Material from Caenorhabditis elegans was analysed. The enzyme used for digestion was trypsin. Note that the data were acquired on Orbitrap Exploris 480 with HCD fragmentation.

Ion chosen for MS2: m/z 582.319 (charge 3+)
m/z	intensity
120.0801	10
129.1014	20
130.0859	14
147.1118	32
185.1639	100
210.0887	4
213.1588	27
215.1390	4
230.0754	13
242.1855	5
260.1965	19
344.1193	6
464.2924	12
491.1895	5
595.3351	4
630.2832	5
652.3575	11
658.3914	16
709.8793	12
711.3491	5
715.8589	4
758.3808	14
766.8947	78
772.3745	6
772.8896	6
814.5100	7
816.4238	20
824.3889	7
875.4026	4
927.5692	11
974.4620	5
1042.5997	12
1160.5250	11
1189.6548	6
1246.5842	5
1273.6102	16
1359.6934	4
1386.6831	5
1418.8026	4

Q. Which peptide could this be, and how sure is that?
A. IVNDNFDLRPGMIIK (almost certain, 99%)

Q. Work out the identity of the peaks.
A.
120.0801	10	immonium F
129.1014	20	y1-H2O
130.0859	14	y1-NH3
147.1118	32	y1
185.1639	100	a2
210.0887	4	?
213.1588	27	b2
215.1390	4	?
230.0754	13	internal ND
242.1855	5	y2-H2O
260.1965	19	y2
344.1193	6	internal NDN
464.2924	12	y8++
491.1895	5	?
595.3351	4	y10++
630.2832	5	?
652.3575	11	y11++
658.3914	16	y6
709.8793	12	y12++
711.3491	5	?
715.8589	4	?
758.3808	14	y13-NH3++
766.8947	78	y13++
772.3745	6	?
772.8896	6	?
814.5100	7	?
816.4238	20	y14++
824.3889	7	?
875.4026	4	?
927.5692	11	y8
974.4620	5	?
1042.5997	12	y9
1160.5250	11	?
1189.6548	6	y10
1246.5842	5	?
1273.6102	16	?
1359.6934	4	?
1386.6831	5	?
1418.8026	4	?